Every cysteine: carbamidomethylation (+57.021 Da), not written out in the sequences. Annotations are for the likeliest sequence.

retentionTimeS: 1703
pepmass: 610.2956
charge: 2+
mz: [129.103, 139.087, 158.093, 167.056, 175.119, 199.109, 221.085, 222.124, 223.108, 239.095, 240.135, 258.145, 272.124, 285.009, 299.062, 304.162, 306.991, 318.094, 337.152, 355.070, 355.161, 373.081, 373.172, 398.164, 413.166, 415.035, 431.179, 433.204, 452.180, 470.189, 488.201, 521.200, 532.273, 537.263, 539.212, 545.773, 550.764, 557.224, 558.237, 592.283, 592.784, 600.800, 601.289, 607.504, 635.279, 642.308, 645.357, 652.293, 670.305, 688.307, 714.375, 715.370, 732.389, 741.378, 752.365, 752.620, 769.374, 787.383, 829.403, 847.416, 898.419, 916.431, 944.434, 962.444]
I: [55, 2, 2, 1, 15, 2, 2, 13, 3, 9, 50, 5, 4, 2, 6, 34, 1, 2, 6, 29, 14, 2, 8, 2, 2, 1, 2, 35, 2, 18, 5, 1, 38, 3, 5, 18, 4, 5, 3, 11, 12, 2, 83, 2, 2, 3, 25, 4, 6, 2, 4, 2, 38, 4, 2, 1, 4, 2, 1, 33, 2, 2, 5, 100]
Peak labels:
- 158.093: y1-NH3
- 175.119: y1
- 240.135: b2-H2O
- 258.145: b2
- 304.162: y2
- 318.094: DDS internal
- 355.161: b3-H2O
- 373.172: b3
- 431.179: DDSL internal
- 433.204: y3
- 470.189: b4-H2O
- 488.201: b4
- 532.273: y4
- 537.263: y9-NH3 2+
- 545.773: y9 2+
- 557.224: b5-H2O
- 601.289: precursor-H2O 2+
- 645.357: y5
- 670.305: b6-H2O
- 714.375: y6-H2O
- 715.370: y6-NH3
- 732.389: y6
- 769.374: b7-H2O
- 787.383: b7
- 829.403: y7-H2O
- 847.416: y7
- 898.419: b8-H2O
- 916.431: b8
- 944.434: y8-H2O
- 962.444: y8
Candidates, best first:
1. EKDDSLVEER (confident)
Theoretical neutral mass: 1218.5728 Da
Explained intensity: 73%
Bond coverage: 9 of 9
From protein: Cyclin-dependent kinase-like 2 (CDKL2, Q92772)
Protein positions: 325-334
Organism: Homo sapiens
Precursor neutral mass: 1218.577 Da

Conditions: The sample is from Homo sapiens. The proteins had been digested by trypsin. Fragmentation used: HCD.